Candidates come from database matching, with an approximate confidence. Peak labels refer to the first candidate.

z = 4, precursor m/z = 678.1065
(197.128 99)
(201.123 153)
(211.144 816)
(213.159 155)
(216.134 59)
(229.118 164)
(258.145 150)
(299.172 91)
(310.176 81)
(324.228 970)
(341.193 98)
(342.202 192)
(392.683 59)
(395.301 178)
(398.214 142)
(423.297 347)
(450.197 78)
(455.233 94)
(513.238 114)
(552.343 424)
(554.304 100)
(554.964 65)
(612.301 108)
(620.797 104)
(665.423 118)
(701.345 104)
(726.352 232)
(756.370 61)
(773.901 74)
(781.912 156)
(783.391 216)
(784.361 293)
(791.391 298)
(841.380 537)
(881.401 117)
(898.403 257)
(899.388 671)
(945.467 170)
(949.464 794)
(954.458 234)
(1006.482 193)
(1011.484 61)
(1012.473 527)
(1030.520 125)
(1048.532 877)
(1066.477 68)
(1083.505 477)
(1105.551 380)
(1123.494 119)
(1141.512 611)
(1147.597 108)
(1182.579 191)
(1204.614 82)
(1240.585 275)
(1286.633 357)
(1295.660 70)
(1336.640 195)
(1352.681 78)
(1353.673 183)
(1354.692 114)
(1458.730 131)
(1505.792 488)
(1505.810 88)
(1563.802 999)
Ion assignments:
y3 +GHK 341.193
y4 +N 455.233
y5 +V 554.304
y7 +GD 726.352
y8 +D 841.380
y9 +L 954.458
y10 +E 1083.505
y11 +V 1182.579
y12 +L 1295.660
y14 +PI 1505.792
b2 +SK 216.134
b6 701.345
b8 +FT 949.464
b9 +G 1006.482
b10 +V 1105.551
b11 +V 1204.614
y10-NH3 1066.477
internal TGV 258.145
internal PIL 324.228
internal LVE 342.202
internal VPIL 423.297
internal PILVEL 665.423
Candidate sequences:
1) SKGEE(+57.02)LFTGVVPILVELDGDVNGHK - very low, 25%
2) SKGE(+57.02)ELFTGVVPILVELDGDVNGHK - very low, 20%
3) anything else - low, 55%
Localization is not certain.
Observed mass: 2708.397 Da

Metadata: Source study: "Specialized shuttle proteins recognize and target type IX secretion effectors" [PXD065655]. The material is from Flavobacterium johnsoniae. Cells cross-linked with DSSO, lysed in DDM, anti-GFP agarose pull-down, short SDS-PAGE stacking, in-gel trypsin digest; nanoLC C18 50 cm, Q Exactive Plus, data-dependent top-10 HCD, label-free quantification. Experimental condition: strain: CJ1827 (streptomycin-resistant derivative of ATCC 17061); material: cell lysate; medium: Casitone Yeast Extract (CYE); extract: anti-GFP co-immunoprecipitation after DSSO cross-linking. Peptides were generated by digestion with trypsin. These spectra were measured on Q Exactive Plus. Fragments with a clear isotope pattern were recalculated as singly charged ions.